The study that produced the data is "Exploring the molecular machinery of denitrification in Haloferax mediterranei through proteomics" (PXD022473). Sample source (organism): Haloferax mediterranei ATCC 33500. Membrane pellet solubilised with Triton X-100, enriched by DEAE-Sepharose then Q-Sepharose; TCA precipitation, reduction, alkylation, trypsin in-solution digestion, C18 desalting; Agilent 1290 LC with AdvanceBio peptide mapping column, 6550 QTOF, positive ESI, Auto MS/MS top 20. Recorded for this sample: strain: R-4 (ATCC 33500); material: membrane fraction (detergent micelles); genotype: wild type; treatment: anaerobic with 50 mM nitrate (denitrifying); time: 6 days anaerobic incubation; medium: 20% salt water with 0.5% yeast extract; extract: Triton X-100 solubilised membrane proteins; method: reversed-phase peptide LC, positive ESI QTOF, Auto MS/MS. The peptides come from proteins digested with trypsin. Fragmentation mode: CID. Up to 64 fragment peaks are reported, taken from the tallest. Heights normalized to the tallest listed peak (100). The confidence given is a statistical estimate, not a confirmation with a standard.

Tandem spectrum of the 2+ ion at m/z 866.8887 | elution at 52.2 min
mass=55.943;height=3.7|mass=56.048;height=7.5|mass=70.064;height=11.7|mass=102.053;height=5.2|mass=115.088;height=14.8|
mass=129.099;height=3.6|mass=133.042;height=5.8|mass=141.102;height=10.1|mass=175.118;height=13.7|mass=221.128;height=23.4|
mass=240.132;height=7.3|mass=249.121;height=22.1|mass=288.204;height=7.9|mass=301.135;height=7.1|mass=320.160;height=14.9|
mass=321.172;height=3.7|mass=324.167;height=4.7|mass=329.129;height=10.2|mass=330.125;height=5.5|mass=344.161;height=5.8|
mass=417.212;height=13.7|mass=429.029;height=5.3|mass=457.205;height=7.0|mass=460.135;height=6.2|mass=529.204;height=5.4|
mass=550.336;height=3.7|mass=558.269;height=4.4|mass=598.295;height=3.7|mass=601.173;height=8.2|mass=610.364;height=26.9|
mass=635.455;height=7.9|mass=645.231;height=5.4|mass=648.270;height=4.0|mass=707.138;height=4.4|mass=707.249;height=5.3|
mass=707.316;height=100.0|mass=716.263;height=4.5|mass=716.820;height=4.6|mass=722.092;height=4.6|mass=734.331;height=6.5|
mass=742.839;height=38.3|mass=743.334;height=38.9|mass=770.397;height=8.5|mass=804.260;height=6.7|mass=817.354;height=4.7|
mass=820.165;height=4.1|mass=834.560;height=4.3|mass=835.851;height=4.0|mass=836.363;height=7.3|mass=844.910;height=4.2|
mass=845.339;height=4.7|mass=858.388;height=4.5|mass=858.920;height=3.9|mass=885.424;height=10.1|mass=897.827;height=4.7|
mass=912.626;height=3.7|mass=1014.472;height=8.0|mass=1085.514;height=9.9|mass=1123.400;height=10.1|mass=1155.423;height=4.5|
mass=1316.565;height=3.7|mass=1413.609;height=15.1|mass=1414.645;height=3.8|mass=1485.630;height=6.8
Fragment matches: [(175.12, "y1"), (288.20, "y2"), (610.36, "y5"), (770.40, "y6"), (885.42, "y7"), (1014.47, "y8"), (1085.51, "y9"), (1316.57, "y11"), (1413.61, "y12"), (707.32, "y12²⁺"), (742.84, "y13²⁺"), (249.12, "b2"), (320.16, "b3"), (417.21, "b4"), (648.27, "b6"), (1123.40, "b10"), (734.33, "y13-NH3²⁺"), (221.13, "a2"), (858.39, "precursor-NH3²⁺"), (240.13, "int. APA"), (329.13, "int. PAC(cam)"), (529.20, "int. PAC(cam)AE"), (70.06, "immonium P"), (133.04, "immonium C(cam)"), (743.33, "y13²⁺ iso1")]
Interpretation: TFAPAC(cam)AEDC(cam)PPQLR
Conf.: 0.90
Mods: carbamidomethylation on C6 and carbamidomethylation on C10 | Mass error: -4.6 ppm | Matched intensity: 66% | Species: Haloferax mediterranei | Stretches of unproven order: T1-F2, A5-C6, P11-Q13